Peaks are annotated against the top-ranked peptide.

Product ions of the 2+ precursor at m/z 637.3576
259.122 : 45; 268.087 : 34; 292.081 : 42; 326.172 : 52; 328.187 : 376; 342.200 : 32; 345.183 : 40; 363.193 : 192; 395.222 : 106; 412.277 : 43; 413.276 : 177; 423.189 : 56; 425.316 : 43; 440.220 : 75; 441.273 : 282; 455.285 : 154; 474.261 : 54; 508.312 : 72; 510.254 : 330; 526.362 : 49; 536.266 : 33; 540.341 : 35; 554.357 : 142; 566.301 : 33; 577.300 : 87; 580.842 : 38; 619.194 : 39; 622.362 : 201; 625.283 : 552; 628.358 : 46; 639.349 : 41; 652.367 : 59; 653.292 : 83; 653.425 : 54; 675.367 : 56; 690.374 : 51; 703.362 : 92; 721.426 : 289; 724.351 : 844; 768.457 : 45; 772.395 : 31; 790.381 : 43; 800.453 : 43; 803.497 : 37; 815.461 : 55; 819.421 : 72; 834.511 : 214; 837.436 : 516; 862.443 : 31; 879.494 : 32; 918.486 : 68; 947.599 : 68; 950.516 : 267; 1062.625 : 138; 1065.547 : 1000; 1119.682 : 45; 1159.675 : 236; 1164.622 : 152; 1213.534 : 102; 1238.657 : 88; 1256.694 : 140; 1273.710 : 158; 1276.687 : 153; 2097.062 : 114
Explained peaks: 395.222: y3 +FTK, 508.312: y4 +I, 622.362: y5 +N, 721.426: y6 +V, 834.511: y7 +L, 947.599: y8 +L, 1062.625: y9 +D, 1159.675: y10 +P, 440.220: b4, 652.367: b6 +LV, 879.494: b8 +NI, 423.189: b4-NH3, 536.266: b5-NH3, 628.358: p-H2O^2+, 1273.710: p
Suggested sequence: NPDLLVNIFTK, 0.99
Modifications: none | Chemical formula: C59H96N14O17 | Error: -5.6 ppm | Measured neutral mass: 1272.701 Da | Specificity: one end was not made by the enzyme

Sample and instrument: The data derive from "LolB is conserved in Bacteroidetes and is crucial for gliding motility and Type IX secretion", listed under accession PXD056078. Material from Flavobacterium johnsoniae was analysed. Protein cleavage by trypsin. Data acquired on timsTOF Pro.